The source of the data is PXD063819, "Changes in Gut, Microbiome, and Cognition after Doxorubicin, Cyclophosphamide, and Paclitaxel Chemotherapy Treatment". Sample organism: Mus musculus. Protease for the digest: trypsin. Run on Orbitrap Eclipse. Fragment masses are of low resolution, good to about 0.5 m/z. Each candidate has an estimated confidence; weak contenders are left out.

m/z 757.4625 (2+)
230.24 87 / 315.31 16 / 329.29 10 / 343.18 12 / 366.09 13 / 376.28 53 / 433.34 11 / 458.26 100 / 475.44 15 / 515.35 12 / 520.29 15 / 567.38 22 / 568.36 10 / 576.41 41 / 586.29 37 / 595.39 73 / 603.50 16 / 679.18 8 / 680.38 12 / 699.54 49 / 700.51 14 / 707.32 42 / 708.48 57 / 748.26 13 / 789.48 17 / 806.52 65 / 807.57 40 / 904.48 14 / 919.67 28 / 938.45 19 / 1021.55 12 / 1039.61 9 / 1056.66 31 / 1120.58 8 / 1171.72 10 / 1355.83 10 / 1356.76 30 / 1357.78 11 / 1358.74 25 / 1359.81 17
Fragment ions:
- 376.28: y1+ +K[TMT6plex]
- 475.44: y2+ +V
- 576.41: y3+ +T
- 707.32: y4+ +M
- 806.52: y5+ +V
- 919.67: y6+ +I
- 1056.66: y7+ +H
- 1171.72: y8+ +D
- 586.29: y8++
- 343.18: b1+ +[TMT6plex]-L
- 458.26: b2+ +D
- 595.39: b3+ +H
- 708.48: b4+ +I
- 938.45: b6+ +VM
- 1039.61: b7+ +T
- 1021.55: b7-H2O+
- 1120.58: b8-H2O+
- 315.31: a1+
- 567.38: a3+
- 789.48: b5-H2O+ or y5-NH3+
Possible identities:
- [TMT6plex]-LDHIVMTVK[TMT6plex] (99%)
Molecular formula: C63[13C]8H122N14[15N]2O17S
Theoretical neutral mass: 1512.9104 Da
Mass error: +0.1 ppm
Cleavages seen: 8 of 8
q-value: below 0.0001
From protein: Glyoxalase domain-containing protein 5 (Glod5, Q9D8I3)
Protein's organism: Mus musculus
Order taken from the database: none